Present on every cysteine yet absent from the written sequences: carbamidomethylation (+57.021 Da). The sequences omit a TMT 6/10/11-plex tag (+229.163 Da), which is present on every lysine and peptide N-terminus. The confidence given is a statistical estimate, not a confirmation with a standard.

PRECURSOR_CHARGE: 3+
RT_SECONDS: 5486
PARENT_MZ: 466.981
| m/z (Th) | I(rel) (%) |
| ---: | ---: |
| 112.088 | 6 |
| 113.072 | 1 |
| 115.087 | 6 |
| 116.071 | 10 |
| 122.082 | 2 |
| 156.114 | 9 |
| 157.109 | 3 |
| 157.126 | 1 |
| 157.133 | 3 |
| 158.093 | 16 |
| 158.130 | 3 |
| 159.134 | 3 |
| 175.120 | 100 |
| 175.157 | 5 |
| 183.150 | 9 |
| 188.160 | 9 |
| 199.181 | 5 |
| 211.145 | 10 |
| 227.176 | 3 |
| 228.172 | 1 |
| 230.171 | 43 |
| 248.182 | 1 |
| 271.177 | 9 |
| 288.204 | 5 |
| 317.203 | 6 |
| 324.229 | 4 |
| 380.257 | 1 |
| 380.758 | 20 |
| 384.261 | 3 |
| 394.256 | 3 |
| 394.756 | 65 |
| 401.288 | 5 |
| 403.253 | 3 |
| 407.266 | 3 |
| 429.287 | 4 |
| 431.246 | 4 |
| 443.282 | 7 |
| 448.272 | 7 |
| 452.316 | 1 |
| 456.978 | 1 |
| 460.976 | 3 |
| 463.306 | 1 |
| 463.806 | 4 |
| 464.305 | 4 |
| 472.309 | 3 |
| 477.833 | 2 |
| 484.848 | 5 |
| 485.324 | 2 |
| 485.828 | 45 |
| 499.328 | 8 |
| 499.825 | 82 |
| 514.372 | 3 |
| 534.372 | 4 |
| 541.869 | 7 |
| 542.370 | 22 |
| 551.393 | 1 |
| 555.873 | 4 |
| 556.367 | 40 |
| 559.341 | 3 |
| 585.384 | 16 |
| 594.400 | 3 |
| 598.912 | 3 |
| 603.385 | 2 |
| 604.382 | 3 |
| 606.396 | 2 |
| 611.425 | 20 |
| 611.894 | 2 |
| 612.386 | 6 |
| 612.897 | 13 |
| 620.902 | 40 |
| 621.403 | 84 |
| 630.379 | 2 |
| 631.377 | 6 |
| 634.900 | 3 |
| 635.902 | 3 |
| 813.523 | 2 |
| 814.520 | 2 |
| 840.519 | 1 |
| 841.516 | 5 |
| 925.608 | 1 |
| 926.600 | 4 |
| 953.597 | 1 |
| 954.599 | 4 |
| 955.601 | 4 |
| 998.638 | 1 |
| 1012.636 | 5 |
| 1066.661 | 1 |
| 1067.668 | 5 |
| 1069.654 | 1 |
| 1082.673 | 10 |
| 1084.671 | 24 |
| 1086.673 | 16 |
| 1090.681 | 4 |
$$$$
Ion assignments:
y_1: 175.120
y_2: 288.204
y_3: 401.288
y_4: 514.372
y_5: 611.425
y_6(2+): 484.848
y_7(2+): 541.869
b_1: 317.203
b_2: 431.246
b_3(2+): 394.756
b_4(2+): 443.282
b_5: 998.638
b_5(2+): 499.825
b_6(2+): 556.367
y_1-18: 157.109
y_1-17: 158.093
y_2-17: 271.177
y_3-17: 384.261
y_5-17: 594.400
a_2: 403.253
p-18(3+): 460.976
int(PI-28): 183.150
int(II-28): 199.181
int(PI): 211.145
int(II): 227.176
int(PII): 324.229
int(NK): 472.309
immonium R-17: 112.088
intact tag: 230.171
Hits:
1. SNKPIILR: 99%
Mods: only the fixed ones | Cleavages seen: 7 of 7 | Organism: Mus musculus | Neutral mass: 1397.921 Da

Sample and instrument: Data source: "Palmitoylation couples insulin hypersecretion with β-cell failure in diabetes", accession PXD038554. The sample was prepared from Mus musculus. The sample: material: pancreatic islets; extract: acyl-RAC palmitoylated protein enrichment. Proteins were cut into peptides with trypsin. Which instrument? Q Exactive HF.